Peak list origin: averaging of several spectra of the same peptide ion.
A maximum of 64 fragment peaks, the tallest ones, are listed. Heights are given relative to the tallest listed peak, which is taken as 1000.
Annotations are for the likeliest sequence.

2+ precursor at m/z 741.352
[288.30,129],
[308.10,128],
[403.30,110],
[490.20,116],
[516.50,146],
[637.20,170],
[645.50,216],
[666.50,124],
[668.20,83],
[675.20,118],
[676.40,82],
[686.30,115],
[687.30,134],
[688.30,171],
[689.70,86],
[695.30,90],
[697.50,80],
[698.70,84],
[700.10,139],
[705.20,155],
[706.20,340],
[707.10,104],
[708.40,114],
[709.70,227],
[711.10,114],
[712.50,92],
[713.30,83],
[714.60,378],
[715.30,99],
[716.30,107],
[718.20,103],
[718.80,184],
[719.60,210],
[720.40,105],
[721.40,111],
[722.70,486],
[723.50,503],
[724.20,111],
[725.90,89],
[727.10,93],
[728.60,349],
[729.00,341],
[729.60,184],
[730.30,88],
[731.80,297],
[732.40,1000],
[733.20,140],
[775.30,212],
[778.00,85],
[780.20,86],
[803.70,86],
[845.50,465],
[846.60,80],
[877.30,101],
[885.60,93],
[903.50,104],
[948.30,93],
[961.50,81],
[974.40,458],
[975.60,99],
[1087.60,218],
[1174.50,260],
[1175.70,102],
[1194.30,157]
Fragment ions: y2 288.30, b2 308.10, y3 403.30, b4-H2O 490.20, y4 516.50, b5 637.20, y5 645.50, y7 845.50, y7 M+1 846.60, b8-H2O 948.30, y8 974.40, y8 M+1 975.60, y9 1087.60, y10 1174.50, y10 M+1 1175.70
Putative IDs:
1. M[+15.9949]C[+57.0215]SLELSELDLR 0.99
Modified residues: oxidation on M1 and carbamidomethylation on C2 | Elemental formula: C60H104N16O23S2 | Bond coverage: 8 of 11 | From protein: SWI/SNF and RSC complexes subunit ssr2 (ssr2, O14470) | Species: Schizosaccharomyces pombe | Order not shown by the fragments: M1-C2, L6-S7, L11-R12

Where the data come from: The analysed material came from Schizosaccharomyces pombe. The method of fragmentation was CID. Fragment m/z values are accurate only to about 0.5.